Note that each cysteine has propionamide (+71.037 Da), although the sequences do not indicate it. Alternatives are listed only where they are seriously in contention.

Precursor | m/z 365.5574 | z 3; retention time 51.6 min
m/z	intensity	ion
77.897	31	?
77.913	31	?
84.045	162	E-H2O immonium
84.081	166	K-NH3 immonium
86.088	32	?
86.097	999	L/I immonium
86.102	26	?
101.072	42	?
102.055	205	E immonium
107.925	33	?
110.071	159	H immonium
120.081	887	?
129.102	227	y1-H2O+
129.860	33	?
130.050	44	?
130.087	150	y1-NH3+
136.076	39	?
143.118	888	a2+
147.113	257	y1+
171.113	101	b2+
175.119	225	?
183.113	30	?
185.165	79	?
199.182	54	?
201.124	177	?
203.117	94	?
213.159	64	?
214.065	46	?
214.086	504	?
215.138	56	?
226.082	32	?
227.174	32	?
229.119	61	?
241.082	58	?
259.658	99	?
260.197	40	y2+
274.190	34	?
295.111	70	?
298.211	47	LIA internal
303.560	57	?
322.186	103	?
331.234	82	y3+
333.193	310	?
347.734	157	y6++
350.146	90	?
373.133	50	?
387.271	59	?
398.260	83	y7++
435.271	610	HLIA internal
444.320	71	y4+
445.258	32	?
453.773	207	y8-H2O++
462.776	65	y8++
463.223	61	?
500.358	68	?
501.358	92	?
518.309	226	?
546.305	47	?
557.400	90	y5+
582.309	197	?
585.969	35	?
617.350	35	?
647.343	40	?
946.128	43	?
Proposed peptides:
  GLETHLIALK (99%)
Mods: none
Molecular formula: C50H87N13O14
Calculated mass: 1093.6495 Da
Mass error: +0.8 ppm
Backbone bonds with an ion: 8 of 9
Taxon: Bos taurus
Neutral mass: 1093.650 Da

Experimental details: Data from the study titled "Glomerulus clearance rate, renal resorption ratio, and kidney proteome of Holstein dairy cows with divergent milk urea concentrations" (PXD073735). The sample under study is from Bos taurus. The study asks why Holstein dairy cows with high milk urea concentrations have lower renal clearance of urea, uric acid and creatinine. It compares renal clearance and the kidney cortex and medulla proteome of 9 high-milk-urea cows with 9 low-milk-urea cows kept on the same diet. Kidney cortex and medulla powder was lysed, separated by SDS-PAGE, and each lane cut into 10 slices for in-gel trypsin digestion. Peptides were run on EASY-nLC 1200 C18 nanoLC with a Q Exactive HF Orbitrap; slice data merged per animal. The sample: strain: German Holstein; material: kidney cortex and medulla; medium: total mixed ration, 15% crude protein. The proteins underwent trypsin digestion. Instrument | Q Exactive HF.